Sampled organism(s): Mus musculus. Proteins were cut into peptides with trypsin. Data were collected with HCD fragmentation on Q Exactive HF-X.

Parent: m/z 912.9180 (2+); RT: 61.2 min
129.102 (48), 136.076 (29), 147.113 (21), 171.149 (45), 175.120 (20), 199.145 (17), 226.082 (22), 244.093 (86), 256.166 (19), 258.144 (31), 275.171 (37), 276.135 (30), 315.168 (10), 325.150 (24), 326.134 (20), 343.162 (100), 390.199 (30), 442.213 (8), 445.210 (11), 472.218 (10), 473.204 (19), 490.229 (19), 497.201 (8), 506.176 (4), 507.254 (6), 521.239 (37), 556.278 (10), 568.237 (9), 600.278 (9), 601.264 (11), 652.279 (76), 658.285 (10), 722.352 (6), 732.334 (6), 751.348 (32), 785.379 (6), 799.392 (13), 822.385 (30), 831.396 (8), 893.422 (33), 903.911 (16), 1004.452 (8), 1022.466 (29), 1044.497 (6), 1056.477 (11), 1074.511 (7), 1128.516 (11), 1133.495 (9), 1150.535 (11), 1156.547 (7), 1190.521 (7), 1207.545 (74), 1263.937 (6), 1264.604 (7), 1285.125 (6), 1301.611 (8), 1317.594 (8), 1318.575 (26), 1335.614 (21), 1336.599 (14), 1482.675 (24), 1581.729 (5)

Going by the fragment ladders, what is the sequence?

Precursor m/z = 912.9180, charge = 2+, neutral mass = 1823.821 Da.

In the y series, reading runs from the C-terminus and begins at water plus a proton (19.018):
y1 147.113: +128.095 = K
y2 275.171: +128.058 = Q
y3 390.199: +115.028 = D
y4 521.239: +131.040 = M
y5 652.279: +131.040 = M
y6 751.348: +99.069 = V
y7 822.385: +71.037 = A
y8 893.422: +71.037 = A
y9 1022.466: +129.044 = E
y11 1207.545: +185.079 = a gap, perhaps A + N, or G + Q
y12 1335.614: +128.069 = Q
y13 1482.675: +147.061 = F
y14 1581.729: +99.054 = V
MH+ exceeds the last y ion by 243.10, corresponding to a gap, perhaps D + Q, or E + N, or G + W

Starting from a proton (1.007), the b series reads from the N-terminus:
b2 244.093: +243.086 = a gap, perhaps D + Q, or E + N, or G + W
b3 343.162: +99.069 = V
b4 490.229: +147.067 = F

Putting the steps together: <gap 243.086>VFQ<gap 185.079>EAAVMMDQK. This is not a full sequence.

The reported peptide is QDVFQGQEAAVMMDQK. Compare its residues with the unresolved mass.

243.086 = QD (calculated 243.086)
185.079 = GQ (calculated 185.080)
Peptide mass: 1823.818 Da (calculated).

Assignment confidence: confident
Interpreted peaks:
* 147.113 = y1+
* 275.171 = y2+
* 390.199 = y3+
* 521.239 = y4+
* 652.279 = y5+
* 751.348 = y6+
* 822.385 = y7+
* 893.422 = y8+
* 1022.466 = y9+
* 1207.545 = y11+
* 1335.614 = y12+
* 1482.675 = y13+
* 1581.729 = y14+
* 244.093 = b2+
* 343.162 = b3+
* 490.229 = b4+
* 129.102 = y1-H2O+
* 258.144 = y2-NH3+
* 1004.452 = y9-H2O+
* 1133.495 = y10-NH3+
* 1190.521 = y11-NH3+
* 1317.594 = y12-H2O+
* 1318.575 = y12-NH3+
* 226.082 = b2-H2O+
* 325.150 = b3-H2O+
* 326.134 = b3-NH3+
* 472.218 = b4-H2O+
* 473.204 = b4-NH3+
* 600.278 = b5-H2O+
* 601.264 = b5-NH3+
* 658.285 = b6-NH3+
* 1056.477 = b10-H2O+
* 315.168 = a3+
* 903.911 = p-H2O++
* 276.135 = FQ internal
* 506.176 = MMDQ internal